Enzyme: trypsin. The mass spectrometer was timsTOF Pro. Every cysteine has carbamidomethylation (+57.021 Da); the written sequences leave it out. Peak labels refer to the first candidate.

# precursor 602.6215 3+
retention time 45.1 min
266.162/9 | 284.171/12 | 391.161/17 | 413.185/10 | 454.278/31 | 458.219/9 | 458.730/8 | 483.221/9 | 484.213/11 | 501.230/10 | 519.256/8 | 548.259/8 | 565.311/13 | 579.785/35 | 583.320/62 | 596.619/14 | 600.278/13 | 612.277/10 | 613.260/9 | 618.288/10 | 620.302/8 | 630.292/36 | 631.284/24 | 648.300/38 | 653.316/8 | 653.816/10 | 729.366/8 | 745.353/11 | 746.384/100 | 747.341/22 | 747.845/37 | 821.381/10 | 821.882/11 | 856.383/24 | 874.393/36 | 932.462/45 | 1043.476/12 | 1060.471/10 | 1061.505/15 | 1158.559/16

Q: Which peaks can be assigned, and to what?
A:
  284.171 y2
  454.278 y4
  583.320 y5
  746.384 y6
  932.462 y7
  1061.505 y8
  1158.559 y9
  579.785 y9++
  653.316 y10++
  501.230 b4
  648.300 b5
  745.353 b6
  874.393 b7
  1060.471 b8
  612.277 b9++
  266.162 y2-H2O
  565.311 y5-H2O
  458.219 y7-NH3++
  483.221 b4-H2O
  630.292 b5-H2O
  856.383 b7-H2O
  620.302 a5
  596.619 parent-H2O+++
  391.161 internal NEF
  413.185 internal PEW
  519.256 internal KNEF
  653.816 y10++ iso1

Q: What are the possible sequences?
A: {"EKNEFPEWYEGLHK": "99%"}

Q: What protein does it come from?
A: EF-hand domain-containing protein (EDS130_LOCUS27427, A0A814Z5A9, Adineta ricciae), residues 102 to 115 (shared; other genes: 1).

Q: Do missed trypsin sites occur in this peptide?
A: The missed-cleavage count is 1, with no cut after K2.

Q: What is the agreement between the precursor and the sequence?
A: The calculated m/z equals 602.6213; accordingly, the error equals +0.3 ppm.